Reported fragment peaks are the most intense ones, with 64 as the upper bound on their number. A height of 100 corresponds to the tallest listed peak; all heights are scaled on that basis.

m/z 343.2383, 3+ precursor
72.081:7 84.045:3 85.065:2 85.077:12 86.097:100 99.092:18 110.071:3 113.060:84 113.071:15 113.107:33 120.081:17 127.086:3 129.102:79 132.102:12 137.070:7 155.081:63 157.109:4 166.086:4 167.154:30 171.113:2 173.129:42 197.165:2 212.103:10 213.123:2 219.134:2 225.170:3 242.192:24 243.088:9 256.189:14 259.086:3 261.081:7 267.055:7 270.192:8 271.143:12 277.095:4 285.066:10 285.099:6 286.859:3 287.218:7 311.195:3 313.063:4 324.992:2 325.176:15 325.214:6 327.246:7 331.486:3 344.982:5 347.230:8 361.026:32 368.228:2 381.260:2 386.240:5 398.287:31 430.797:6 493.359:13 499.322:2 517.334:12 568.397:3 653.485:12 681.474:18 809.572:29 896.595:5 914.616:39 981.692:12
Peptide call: RIKLGLKSL (85%); alternatively RIKLGIKSL (15%)
Modifications: none
Mass error: +1.7 ppm
Share of listed intensity explained: 29%
Observed mass: 1026.693 Da
Order not shown by the fragments: R1-I2
Ions assigned, taking the likeliest candidate: 86.10: immonium L/I | 127.09: b2-NH3++ | 132.10: y1 | 219.13: y2 | 256.19: b4++ | 270.19: b2 | 347.23: y3 | 381.26: b3-NH3 | 386.24: internal GLKS | 398.29: b3 | 493.36: b4-H2O | 499.32: y5-H2O | 517.33: y5 | 568.40: b5 | 653.49: a6 | 681.47: b6 | 809.57: b7 | 896.60: b8

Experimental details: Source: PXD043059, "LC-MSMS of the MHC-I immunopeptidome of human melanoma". Organism: Homo sapiens. Recorded for this sample: extract: MHC class I immunoprecipitated peptides. No enzymatic digestion preceded the measurement of these peptides. Measured on orbitrap.